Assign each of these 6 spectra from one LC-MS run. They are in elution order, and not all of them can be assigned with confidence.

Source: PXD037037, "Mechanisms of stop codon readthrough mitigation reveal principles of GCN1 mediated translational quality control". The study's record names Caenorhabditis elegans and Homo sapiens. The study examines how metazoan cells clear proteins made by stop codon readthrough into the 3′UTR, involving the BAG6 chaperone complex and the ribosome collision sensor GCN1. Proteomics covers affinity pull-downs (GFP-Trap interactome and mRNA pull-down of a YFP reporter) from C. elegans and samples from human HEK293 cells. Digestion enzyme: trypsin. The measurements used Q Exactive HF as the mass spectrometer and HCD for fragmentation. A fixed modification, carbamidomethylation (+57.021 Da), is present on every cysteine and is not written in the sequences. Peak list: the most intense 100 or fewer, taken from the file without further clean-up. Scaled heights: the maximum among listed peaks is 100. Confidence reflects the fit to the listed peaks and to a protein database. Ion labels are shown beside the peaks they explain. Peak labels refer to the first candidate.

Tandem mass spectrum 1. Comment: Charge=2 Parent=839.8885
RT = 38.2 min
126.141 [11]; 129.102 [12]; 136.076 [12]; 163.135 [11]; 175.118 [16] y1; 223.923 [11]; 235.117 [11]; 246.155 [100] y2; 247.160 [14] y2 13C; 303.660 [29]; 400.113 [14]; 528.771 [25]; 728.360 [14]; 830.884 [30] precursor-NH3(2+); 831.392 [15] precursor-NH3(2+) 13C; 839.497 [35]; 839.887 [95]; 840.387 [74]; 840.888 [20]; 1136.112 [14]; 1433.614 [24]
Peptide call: KEQQQQQM(ox)WNSAR with an M+1 precursor (tentative, 50%)
Measured neutral mass: 1677.762 Da (M+1 peak)

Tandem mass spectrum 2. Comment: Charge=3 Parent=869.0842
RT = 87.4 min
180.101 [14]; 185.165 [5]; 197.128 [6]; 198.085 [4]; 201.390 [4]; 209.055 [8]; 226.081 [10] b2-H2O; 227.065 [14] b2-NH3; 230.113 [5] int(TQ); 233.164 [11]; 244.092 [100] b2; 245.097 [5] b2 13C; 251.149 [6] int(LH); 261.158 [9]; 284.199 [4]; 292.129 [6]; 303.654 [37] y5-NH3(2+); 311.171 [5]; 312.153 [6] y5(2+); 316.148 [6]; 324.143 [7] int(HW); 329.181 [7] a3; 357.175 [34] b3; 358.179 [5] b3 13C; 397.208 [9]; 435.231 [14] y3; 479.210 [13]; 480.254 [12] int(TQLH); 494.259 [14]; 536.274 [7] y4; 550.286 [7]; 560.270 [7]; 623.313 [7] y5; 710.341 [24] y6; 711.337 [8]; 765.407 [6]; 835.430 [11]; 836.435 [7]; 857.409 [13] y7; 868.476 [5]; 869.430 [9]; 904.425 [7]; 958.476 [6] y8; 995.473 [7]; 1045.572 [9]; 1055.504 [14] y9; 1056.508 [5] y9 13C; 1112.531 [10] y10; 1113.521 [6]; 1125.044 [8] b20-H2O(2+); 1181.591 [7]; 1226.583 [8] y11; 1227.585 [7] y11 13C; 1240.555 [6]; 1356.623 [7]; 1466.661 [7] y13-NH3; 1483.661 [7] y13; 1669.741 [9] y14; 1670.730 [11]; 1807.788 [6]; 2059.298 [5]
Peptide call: DQLVTQLHWQENGPTFSSTPYR with an M+1 precursor (leaning, 70%); DQLVTQLHWQEN(deam)GPTFSSTPYR (doubtful, 10%); DQLVTQLHWQ(deam)ENGPTFSSTPYR (doubtful, 5%)
Taxon: Homo sapiens; Measured neutral mass: 2604.231 Da (M+1 peak)

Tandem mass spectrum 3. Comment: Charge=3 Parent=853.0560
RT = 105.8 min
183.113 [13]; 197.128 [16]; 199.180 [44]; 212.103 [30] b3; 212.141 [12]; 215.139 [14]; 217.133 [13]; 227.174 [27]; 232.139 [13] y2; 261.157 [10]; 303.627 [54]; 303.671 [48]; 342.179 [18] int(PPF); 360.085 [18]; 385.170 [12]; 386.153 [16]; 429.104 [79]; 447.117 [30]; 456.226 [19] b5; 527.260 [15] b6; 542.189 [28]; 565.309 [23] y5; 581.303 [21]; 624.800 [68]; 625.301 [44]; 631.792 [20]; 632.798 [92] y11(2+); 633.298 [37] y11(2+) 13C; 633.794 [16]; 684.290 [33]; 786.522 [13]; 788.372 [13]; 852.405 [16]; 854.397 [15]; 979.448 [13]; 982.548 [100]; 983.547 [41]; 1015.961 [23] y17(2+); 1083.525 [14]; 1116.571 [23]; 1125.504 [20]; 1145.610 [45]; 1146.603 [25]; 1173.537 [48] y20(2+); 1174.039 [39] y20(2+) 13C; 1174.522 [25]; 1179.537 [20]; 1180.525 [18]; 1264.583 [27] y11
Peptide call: GGPPFAFVEFEDP(ox)RDAEDAVYGR (doubtful, 35%)
Measured neutral mass: 2556.146 Da

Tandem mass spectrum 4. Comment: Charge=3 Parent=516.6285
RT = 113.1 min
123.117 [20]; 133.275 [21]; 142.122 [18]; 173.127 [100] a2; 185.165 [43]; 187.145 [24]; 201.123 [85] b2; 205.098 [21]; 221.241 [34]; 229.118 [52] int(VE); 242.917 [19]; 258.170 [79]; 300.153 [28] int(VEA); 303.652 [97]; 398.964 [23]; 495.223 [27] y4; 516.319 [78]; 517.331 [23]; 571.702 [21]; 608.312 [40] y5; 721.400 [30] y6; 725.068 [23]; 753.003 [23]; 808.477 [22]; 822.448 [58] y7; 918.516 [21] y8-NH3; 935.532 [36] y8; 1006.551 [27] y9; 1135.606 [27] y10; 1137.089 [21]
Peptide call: ISIVEALTLLN(-nh3)NHK (doubtful, 35%); ISIVEALTLLNN(-nh3)HK (doubtful, 35%)
Measured neutral mass: 1546.864 Da

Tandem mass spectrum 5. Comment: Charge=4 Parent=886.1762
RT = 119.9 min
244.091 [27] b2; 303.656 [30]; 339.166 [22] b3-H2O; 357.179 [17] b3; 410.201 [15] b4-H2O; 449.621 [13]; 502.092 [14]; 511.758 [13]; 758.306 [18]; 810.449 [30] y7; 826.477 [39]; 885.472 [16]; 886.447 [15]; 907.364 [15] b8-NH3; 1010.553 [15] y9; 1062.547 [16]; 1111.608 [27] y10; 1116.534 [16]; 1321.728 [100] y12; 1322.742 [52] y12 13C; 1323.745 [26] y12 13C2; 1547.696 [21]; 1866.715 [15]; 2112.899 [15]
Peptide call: ENLASDMYLISQM(ox)DSDQYVPITTVANLDHIK with an M+1 precursor (doubtful, 30%); ENLASDM(ox)YLISQMDSDQYVPITTVANLDHIK with an M+1 precursor (doubtful, 30%)
Measured neutral mass: 3540.676 Da (M+1 peak)

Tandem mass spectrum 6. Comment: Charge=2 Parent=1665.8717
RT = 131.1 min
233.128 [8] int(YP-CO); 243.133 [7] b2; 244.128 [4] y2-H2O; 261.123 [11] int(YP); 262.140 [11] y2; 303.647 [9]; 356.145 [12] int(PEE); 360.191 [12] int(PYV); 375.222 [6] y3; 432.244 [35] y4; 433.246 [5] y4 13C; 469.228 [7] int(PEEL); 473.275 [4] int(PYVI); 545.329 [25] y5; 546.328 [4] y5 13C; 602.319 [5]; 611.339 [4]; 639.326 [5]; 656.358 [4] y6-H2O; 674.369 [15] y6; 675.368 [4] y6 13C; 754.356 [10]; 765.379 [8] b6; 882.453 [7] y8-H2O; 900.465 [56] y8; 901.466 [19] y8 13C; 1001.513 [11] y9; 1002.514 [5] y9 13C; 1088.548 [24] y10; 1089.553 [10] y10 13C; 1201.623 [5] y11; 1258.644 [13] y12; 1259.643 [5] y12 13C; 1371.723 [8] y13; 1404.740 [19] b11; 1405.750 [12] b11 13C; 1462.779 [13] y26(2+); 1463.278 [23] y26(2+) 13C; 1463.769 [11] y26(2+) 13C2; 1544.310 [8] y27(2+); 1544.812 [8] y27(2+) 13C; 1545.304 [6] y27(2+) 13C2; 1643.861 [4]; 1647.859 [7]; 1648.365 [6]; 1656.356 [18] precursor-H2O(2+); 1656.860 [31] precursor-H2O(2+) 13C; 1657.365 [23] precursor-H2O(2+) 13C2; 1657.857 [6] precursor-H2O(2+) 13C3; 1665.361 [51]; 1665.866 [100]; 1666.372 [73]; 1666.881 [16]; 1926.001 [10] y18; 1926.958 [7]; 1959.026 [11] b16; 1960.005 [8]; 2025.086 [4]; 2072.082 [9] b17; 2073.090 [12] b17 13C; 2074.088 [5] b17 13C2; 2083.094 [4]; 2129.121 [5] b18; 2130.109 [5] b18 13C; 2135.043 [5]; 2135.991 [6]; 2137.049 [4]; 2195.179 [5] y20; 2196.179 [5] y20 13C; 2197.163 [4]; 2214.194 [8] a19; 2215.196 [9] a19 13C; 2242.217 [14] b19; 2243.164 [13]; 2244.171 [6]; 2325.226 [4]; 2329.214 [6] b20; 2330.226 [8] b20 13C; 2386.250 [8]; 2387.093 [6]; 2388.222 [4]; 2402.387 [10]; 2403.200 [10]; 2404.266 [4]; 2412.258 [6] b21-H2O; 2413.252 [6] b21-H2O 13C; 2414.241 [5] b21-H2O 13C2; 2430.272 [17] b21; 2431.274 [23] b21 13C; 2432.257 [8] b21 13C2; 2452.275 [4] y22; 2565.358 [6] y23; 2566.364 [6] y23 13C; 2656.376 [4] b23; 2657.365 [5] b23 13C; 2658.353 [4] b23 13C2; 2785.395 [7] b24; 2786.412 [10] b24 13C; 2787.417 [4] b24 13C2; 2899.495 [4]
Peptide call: EIYPYVIQELRPTLNELGISTPEELGLDK with an M+1 precursor (confident, 99%)
Bonds covered: 17 of 28; Taxon: Homo sapiens; Measured neutral mass: 3329.729 Da (M+1 peak)